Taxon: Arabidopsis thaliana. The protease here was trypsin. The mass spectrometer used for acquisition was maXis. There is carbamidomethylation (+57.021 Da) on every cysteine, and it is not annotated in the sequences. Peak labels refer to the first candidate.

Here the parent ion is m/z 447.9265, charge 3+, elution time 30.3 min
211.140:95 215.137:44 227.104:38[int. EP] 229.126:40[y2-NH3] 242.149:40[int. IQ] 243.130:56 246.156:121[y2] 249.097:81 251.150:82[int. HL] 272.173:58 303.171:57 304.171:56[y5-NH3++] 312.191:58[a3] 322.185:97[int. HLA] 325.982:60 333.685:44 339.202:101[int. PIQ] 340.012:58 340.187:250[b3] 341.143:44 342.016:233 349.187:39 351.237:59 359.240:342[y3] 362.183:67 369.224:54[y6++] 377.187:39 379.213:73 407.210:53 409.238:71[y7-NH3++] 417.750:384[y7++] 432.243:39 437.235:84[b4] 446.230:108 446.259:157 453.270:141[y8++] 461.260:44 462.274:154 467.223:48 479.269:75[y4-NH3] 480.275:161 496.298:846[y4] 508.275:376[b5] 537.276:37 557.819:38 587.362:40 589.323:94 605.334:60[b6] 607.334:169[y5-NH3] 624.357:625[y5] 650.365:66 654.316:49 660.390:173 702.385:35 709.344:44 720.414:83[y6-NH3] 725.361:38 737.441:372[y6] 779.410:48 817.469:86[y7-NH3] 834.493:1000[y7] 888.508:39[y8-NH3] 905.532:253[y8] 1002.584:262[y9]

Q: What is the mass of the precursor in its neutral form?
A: 1340.758 Da = 3 × (m/z − 1.00728).

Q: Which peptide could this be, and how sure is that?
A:
1. PLEPAPIQHLAR | 99%

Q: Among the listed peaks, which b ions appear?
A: b3, b4, b5 and b6.

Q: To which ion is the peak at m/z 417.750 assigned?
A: m/z 417.750 is identified as y7++, representing the last 7 residues (PIQHLAR), charge 2+.

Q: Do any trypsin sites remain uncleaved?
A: No site was missed.